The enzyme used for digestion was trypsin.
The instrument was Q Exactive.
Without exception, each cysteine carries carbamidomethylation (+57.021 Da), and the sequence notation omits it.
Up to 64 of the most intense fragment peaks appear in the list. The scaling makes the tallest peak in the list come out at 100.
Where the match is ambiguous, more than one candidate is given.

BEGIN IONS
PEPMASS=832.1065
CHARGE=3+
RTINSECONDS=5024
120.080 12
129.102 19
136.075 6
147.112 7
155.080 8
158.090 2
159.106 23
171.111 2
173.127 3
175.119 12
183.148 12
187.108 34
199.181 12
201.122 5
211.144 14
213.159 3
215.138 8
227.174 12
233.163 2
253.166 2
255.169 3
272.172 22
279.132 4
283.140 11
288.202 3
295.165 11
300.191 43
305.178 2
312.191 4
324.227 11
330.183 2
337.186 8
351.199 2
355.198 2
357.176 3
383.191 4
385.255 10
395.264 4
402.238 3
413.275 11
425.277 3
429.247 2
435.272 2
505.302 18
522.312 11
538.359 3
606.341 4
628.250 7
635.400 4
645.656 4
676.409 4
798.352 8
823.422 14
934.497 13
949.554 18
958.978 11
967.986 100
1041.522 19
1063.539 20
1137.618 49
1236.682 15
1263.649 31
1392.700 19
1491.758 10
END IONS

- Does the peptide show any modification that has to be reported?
  None to report.

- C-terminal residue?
  Residue: arginine (R).

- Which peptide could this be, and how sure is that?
  - SVLLFPGQGCQAVGMGSGLLHLPR: confident

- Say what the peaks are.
  120.080 immonium F
155.080 internal PG
158.090 y1-NH3
171.111 internal AV
175.119 y1
183.148 internal LP-CO
187.108 b2
199.181 internal LL-CO
211.144 internal LP
213.159 internal VL
227.174 internal LL
272.172 y2
283.140 internal PGQ
300.191 b3
385.255 y3
395.264 b4-H2O
413.275 b4
522.312 y4
628.250 internal PGQGCQ
635.400 y5
949.554 y9
958.978 y19-H2O(2+)
967.986 y19(2+)
1041.522 y20(2+)
1137.618 y11
1236.682 y12

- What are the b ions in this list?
  b2, b3 and b4.